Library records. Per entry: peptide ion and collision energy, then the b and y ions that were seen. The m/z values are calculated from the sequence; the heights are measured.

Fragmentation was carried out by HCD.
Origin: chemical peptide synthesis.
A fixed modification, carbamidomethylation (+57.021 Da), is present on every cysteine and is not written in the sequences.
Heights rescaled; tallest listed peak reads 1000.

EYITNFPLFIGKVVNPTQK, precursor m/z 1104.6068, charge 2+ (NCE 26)
293.11	150 (b2)
406.20	90 (b3)
473.27	360 (y4)
507.24	70 (b4)
587.31	260 (y5)
621.29	70 (b5)
686.38	90 (y6)
720.93	160 (y13²⁺)
768.36	320 (b6)
785.45	110 (y7)
794.47	100 (y14²⁺)
851.49	140 (y15²⁺)
902.01	340 (y16²⁺)
958.55	110 (y17²⁺)
970.57	400 (y9)
978.49	50 (b8)
1083.65	140 (y10)
1125.56	70 (b9)
1230.72	110 (y11)
1238.65	80 (b10)
1343.80	70 (y12)
1440.86	1000 (y13)
1522.83	90 (b13)
1587.93	160 (y14)
1621.90	70 (b14)
1701.97	70 (y15)
1735.94	140 (b15)
1803.02	50 (y16)

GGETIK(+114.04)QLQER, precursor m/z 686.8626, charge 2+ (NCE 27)
115.05	50 (b2)
175.12	150 (y1)
244.09	110 (b3)
304.16	250 (y2)
345.14	330 (b4)
432.22	470 (y3)
458.25	180 (y6²⁺)
514.80	240 (y7²⁺)
545.30	390 (y4)
565.32	380 (y8²⁺)
629.84	690 (y9²⁺)
658.35	190 (y10²⁺)
673.36	840 (y5)
700.36	230 (b6)
828.42	90 (b7)
915.50	1000 (y6)
941.51	110 (b8)
1028.58	220 (y7)
1069.56	50 (b9)
1129.63	90 (y8)
1198.61	40 (b10)

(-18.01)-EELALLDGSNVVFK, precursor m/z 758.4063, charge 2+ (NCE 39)
147.11	90 (y1)
241.08	50 (b2)
294.18	160 (y2)
354.17	1000 (b3)
393.25	110 (y3)
425.20	460 (b4)
492.32	30 (y4)
538.29	50 (b5)
606.36	20 (y5)
693.39	10 (y6)
750.41	80 (y7)
865.44	130 (y8)
978.53	90 (y9)
1091.61	20 (y10)

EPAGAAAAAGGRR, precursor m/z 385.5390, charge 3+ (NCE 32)
175.12	230 (y1)
258.65	60 (y5²⁺)
294.17	160 (y6²⁺)
329.69	370 (y7²⁺)
365.21	850 (y8²⁺)
400.73	370 (y9²⁺)
429.24	1000 (y10²⁺)
445.26	100 (y4)
464.76	960 (y11²⁺)
513.28	40 (y12²⁺)
516.30	120 (y5)
587.34	140 (y6)
658.37	90 (y7)
729.41	30 (y8)

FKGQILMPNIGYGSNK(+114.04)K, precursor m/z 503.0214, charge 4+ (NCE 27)
147.11	90 (y1)
276.17	20 (b2)
287.67	40 (b5²⁺)
295.67	30 (y4²⁺)
324.18	30 (y5²⁺)
344.21	50 (b6²⁺)
389.25	60 (y2)
397.88	110 (y10³⁺)
405.71	30 (y6²⁺)
409.73	20 (b7²⁺)
434.22	40 (y7²⁺)
458.26	10 (b8²⁺)
461.25	100 (b4)
479.25	20 (y12³⁺)
490.76	30 (y8²⁺)
503.29	670 (y3)
515.28	30 (b9²⁺)
547.78	30 (y9²⁺)
574.33	380 (b5)
590.33	110 (y4)
596.31	1000 (y10²⁺)
600.33	50 (b11²⁺)
647.35	310 (y5)
661.83	280 (y11²⁺)
687.42	390 (b6)
718.37	40 (y12²⁺)
810.41	150 (y6)
818.46	210 (b7)
867.43	330 (y7)
980.52	110 (y8)
1029.56	50 (b9)
1094.56	60 (y9)

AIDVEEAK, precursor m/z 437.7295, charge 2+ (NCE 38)
147.11	770 (y1)
185.13	330 (b2)
218.15	1000 (y2)
300.16	130 (b3)
347.19	320 (y3)
476.24	370 (y4)
575.30	350 (y5)
690.33	740 (y6)

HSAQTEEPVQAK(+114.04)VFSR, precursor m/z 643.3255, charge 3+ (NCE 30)
175.12	70 (y1)
225.10	90 (b2)
262.15	120 (y2)
296.14	30 (b3)
327.65	30 (b6²⁺)
375.72	50 (y5²⁺)
392.17	70 (b7²⁺)
409.22	190 (y3)
411.24	80 (y6²⁺)
424.19	120 (b4)
440.69	110 (b8²⁺)
475.26	70 (y7²⁺)
508.29	250 (y4)
525.24	100 (b5)
573.32	290 (y9²⁺)
654.28	230 (b6)
750.43	300 (y5)
783.33	1000 (b7)
821.46	510 (y6)
949.52	720 (y7)
979.45	280 (b9)
1048.59	100 (y8)
1107.51	60 (b10)
1145.64	190 (y9)
1178.54	50 (b11)
1274.69	30 (y10)